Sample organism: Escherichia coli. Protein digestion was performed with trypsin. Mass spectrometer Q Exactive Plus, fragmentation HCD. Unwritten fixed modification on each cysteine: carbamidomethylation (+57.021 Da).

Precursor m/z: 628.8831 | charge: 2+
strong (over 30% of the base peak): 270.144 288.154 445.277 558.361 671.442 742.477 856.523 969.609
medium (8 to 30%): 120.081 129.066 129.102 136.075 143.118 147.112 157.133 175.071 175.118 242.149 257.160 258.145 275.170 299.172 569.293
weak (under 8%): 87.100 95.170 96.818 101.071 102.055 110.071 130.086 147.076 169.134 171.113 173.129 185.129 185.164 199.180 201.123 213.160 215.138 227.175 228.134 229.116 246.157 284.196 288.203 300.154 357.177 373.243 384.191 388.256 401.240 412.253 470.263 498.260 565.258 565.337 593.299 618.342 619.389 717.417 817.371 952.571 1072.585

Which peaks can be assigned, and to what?
mz,ion
147.112,y1
275.170,y2
388.256,y3
445.277,y4
558.361,y5
671.442,y6
742.477,y7
856.523,y8
969.609,y9
175.071,b2
288.154,b3
401.240,b4
129.102,y1-18
130.086,y1-17
257.160,y2-18
258.145,y2-17
952.571,y9-17
270.144,b3-18
498.260,b5-17
569.293,b6-17
147.076,a2
373.243,a4
143.118,int(LG-28)
157.133,int(AL-28)
171.113,int(LG)
173.129,int(SL-28)
185.129,int(AL)
199.180,int(LL-28)
201.123,int(SL)
227.175,int(LL)
228.134,int(LN)
242.149,int(LQ)
284.196,int(LLG)
299.172,int(LNA)
412.253,int(LLNA)
101.071,imm(Q)

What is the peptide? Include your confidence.
SSLLNALLGLQK [very high, 99%]

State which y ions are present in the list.
y1, y2, y3, y4, y5, y6, y7, y8 and y9.

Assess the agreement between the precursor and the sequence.
The calculated value is m/z 628.8823, and the resulting error is +1.3 ppm.